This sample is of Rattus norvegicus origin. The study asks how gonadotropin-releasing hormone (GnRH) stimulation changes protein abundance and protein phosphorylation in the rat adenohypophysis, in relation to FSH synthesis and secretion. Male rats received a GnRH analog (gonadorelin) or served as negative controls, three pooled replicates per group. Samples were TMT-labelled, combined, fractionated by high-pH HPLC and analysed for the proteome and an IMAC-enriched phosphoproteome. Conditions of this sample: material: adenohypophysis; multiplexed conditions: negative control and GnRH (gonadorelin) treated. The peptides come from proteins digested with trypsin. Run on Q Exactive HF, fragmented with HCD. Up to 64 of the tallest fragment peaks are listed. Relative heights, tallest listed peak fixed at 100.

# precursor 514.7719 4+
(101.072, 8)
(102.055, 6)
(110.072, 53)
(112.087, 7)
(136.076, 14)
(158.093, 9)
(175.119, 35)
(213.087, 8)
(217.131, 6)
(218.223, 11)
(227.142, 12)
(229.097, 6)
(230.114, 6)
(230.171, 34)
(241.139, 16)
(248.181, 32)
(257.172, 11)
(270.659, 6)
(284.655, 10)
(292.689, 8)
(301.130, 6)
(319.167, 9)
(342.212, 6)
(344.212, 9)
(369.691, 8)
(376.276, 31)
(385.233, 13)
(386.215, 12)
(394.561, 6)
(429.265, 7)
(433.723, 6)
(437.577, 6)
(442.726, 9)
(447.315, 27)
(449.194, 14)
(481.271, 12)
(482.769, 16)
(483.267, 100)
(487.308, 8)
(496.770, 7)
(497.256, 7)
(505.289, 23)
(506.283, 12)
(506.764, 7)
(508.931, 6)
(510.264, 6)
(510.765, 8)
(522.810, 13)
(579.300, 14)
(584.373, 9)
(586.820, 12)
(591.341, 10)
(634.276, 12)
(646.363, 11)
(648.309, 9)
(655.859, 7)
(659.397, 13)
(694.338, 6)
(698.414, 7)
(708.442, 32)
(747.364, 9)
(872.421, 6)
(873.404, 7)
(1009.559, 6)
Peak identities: 101.072 -> imm. Q, 110.072 -> imm. H, 136.076 -> imm. Y, 230.171 -> cleaved tag, 241.139 -> b2++, 284.655 -> b3++, 292.689 -> y3++, 319.167 -> b4-H2O++, 344.212 -> b1, 369.691 -> b5-H2O++, 376.276 -> y1, 433.723 -> b6-H2O++, 442.726 -> b6++, 447.315 -> y2, 481.271 -> b2, 496.770 -> y7-NH3++, 505.289 -> y7++, 510.264 -> precursor-H2O++++, 584.373 -> y3, 586.820 -> y8++, 698.414 -> y4, 1009.559 -> y7
Proposed peptide: [+229.1629]-NHSSTQYPDVNHAK[+229.1629] [high]
Modified residues: a TMT 6/10/11-plex tag on the N-terminus and a TMT 6/10/11-plex tag on K14; Calculated mass: 2055.0539 Da; Share of listed intensity explained: 38%; Backbone bonds with an ion: 9 of 13; Protein: Malate dehydrogenase, cytoplasmic (Mdh1, O88989); Position in protein: 186-199; Organism: Rattus norvegicus; Observed mass: 2055.058 Da; Order not shown by the fragments: S4-Q6, P8-V10